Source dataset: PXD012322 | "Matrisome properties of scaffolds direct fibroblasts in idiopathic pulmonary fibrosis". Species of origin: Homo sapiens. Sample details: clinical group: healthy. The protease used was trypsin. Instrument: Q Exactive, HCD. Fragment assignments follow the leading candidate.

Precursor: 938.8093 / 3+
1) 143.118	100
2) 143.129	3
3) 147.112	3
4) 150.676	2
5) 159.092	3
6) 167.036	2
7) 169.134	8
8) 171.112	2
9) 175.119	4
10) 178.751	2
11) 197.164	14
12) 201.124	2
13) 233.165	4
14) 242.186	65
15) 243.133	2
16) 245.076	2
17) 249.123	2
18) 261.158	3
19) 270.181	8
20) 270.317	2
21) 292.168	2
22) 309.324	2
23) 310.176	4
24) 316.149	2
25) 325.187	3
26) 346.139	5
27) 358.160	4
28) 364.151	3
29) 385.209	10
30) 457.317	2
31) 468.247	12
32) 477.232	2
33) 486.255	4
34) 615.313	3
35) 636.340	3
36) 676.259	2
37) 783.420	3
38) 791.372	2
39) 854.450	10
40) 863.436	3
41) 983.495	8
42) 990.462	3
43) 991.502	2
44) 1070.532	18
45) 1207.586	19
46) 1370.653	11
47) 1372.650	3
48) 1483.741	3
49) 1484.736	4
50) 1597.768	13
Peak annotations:
| m/z | ion |
|---|---|
| 143.118 | a1 |
| 171.112 | b1 |
| 175.119 | y1 |
| 201.124 | internal SI |
| 233.165 | internal FL-CO |
| 242.186 | a2 |
| 243.133 | internal LE |
| 245.076 | internal ED |
| 249.123 | internal TF |
| 261.158 | internal FL |
| 270.181 | b2 |
| 316.149 | internal VDT |
| 346.139 | internal DTF-H2O |
| 358.160 | internal LED |
| 364.151 | internal DTF |
| 385.209 | b3 |
| 468.247 | b4-H2O |
| 477.232 | internal DTFL |
| 486.255 | b4 |
| 615.313 | b5-H2O |
| 636.340 | y5 |
| 783.420 | y6 |
| 854.450 | y7 |
| 863.436 | y14²⁺ |
| 983.495 | y8 |
| 990.462 | b8 |
| 1070.532 | y9 |
| 1207.586 | y10 |
| 1370.653 | y11 |
| 1483.741 | y12 |
| 1484.736 | y12 isotope |
| 1597.768 | y13 |
Best hit: (+57.02)-LVDTFLEDVKNLYHSEAFSINFR - fairly high
Mods: carbamidomethylation on the N-terminus; Backbone bonds with an ion: 16 of 22; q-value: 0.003; Taxon: Bos taurus